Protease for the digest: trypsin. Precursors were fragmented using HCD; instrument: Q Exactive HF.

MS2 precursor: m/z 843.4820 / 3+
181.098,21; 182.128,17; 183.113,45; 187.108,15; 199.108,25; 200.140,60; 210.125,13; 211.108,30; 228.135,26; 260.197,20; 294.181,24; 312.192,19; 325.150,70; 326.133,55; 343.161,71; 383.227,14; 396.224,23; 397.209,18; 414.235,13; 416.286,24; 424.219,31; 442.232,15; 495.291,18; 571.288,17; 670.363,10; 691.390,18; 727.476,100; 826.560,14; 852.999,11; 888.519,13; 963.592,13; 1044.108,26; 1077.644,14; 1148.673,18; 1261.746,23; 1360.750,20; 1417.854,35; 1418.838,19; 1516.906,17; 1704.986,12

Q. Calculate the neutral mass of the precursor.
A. With 1.00728 as the proton mass, (m/z − 1.00728) × 3 = 2527.424 Da.

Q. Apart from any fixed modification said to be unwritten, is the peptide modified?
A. No.

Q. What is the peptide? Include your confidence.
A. QVDVPTLAGMVGVLANHVPTIGVLK
Estimated confidence: 99%

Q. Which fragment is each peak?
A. int(PT-H2O) (181.10), int(PT) (199.11), a2 (200.14), b2-H2O (210.13), b2-NH3 (211.11), b2 (228.14), y2 (260.20), int(PTL-H2O) (294.18), int(PTL) (312.19), b3-H2O (325.15), b3-NH3 (326.13), b3 (343.16), int(PTLA) (383.23), a4 (414.24), y4 (416.29), b4-H2O (424.22), b4 (442.23), int(PTLAGM) (571.29), y7 (727.48), y17++ (853.00), y18++ (888.52), y9 (963.59), y21++ (1044.11), y10 (1077.64), y11 (1148.67), y12 (1261.75), y14 (1417.85), y15 (1516.91), y17 (1704.99)

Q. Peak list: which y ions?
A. y2, y4, y7, y9, y10, y11, y12, y14, y15, y17, y18 and y21.